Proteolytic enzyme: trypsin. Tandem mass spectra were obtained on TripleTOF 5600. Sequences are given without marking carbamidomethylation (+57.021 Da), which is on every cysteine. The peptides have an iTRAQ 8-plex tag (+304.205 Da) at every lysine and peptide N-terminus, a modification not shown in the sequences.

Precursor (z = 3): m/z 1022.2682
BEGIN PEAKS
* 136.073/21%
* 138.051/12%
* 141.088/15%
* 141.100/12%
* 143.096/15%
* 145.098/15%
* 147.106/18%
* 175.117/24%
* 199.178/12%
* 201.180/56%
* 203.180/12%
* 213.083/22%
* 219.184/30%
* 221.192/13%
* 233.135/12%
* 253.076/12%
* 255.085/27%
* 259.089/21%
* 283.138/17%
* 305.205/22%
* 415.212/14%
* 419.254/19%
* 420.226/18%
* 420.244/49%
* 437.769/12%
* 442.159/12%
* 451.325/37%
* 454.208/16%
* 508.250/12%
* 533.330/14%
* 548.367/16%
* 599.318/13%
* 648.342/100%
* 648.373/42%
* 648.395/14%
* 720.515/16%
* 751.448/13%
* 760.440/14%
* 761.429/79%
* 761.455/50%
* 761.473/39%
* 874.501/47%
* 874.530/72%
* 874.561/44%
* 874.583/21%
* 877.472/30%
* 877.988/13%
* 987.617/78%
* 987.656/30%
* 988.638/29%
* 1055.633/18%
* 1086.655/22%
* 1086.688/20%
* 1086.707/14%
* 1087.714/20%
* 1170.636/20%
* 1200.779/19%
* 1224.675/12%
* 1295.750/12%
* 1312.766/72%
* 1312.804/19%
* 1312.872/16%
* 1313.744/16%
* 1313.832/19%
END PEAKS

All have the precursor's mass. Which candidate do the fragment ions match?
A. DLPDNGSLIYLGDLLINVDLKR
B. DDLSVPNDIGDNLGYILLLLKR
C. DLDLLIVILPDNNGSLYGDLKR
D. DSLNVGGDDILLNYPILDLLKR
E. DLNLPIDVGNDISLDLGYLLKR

The answer is DLDLLIVILPDNNGSLYGDLKR, option C. The b and y ions that match come to 4 for A, 4 for B, 11 for C, 3 for D and 5 for E.

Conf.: confident, 99%
Ion assignments: y(1) at 175.117, y(3) at 720.515, y(6) at 1055.633, y(9) at 1312.766, b(1) at 420.244, b(2) at 533.330, b(3) at 648.342, b(4) at 761.429, b(5) at 874.530, b(6) at 987.617, b(7) at 1086.655, b(9) at 1312.872, y(5)-H2O at 874.561, y(5)-H2O²⁺ at 437.769, y(9)-NH3 at 1295.750, y(9)-NH3²⁺ at 648.373, immonium Y at 136.073